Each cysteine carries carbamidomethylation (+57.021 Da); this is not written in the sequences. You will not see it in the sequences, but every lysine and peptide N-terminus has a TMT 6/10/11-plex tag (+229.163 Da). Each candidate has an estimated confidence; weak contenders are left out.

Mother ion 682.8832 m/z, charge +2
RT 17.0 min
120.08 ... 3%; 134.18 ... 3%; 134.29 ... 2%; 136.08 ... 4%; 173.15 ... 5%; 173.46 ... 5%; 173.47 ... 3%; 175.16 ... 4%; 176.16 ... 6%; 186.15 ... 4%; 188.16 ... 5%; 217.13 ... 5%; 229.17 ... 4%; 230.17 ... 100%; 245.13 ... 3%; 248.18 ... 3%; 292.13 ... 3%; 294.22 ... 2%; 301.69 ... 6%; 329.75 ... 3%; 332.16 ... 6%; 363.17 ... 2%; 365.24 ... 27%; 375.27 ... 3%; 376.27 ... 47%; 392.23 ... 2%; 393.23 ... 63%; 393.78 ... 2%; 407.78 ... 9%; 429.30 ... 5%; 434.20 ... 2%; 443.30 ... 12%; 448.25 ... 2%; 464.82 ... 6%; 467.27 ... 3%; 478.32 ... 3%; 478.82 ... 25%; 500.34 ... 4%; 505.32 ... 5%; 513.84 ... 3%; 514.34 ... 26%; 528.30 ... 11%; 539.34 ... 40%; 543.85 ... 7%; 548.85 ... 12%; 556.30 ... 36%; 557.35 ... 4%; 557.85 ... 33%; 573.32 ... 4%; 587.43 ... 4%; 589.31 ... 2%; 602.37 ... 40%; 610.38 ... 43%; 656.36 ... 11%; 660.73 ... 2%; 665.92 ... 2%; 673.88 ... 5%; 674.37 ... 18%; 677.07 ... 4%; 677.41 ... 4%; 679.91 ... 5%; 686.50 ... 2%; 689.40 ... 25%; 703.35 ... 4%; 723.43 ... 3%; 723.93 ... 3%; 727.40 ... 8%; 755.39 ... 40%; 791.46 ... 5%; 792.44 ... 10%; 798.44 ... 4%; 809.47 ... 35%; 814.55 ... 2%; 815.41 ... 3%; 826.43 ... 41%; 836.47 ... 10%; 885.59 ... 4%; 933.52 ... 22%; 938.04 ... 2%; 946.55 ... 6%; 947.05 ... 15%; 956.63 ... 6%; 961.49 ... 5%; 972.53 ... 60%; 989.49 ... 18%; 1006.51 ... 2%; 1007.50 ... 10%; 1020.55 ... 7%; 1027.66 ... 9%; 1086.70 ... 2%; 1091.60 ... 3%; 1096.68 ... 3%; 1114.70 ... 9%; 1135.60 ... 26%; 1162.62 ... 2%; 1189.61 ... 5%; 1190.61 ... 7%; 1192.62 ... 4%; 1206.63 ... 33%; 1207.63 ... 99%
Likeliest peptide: YYQAAYK
ID confidence: very likely, 95%
Modified residues: only the fixed ones | Precursor error: -1.7 ppm | Matched intensity: 50% | Protein: Cytochrome c oxidase subunit 7 (CTHT_0067820, G0SGW6) | Location: 16-22
Peak identities: immonium Y (136.08), whole tag (230.17), internal YQA (363.17), a(1) (365.24), y(1) (376.27), b(1) (393.23), internal YQAA (434.20), a(2) (528.30), y(2) (539.34), b(2) (556.30), y(3) (610.38), a(3) (656.36), precursor-H2O^2+ (673.88), precursor-NH3^2+ (674.37), a(4) (727.40), b(4) (755.39), y(5)-NH3 (792.44), a(5) (798.44), y(5) (809.47), b(5) (826.43), a(6) (961.49), y(6) (972.53), b(6) (989.49)
Likely also present: KVQAAASPFSPEK, charge 3, m/z 683.07; its peaks: y(2) (505.32), y(3) (602.37), b(2) (686.50), y(4) (689.40), b(3) (814.55), y(5) (836.47), b(4) (885.59), y(6) (933.52), b(5) (956.63), y(7) (1020.55), b(6) (1027.66), y(8) (1091.60), b(7) (1114.70), y(9) (1162.62)

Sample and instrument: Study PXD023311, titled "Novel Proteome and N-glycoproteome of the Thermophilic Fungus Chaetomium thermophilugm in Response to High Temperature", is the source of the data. Biological source: Thermochaetoides thermophila. The study asks how the thermophilic fungus Chaetomium thermophilum adapts to high temperature. Mycelia grown for 3 days at the minimum, optimum and maximum growth temperatures (30, 50 and 55 °C) were compared by TMT-labelled quantitative proteomics and HILIC-enriched N-glycoproteomics. The sample: strain: CGMCC 3.17990; material: mycelium; medium: CCM medium; time: 3 days growth; temperature: 30, 50 and 55 °C mixed in one TMT set; fraction: 17. Digestion of the proteins employed trypsin. MS/MS on Q Exactive Plus, fragmentation by HCD.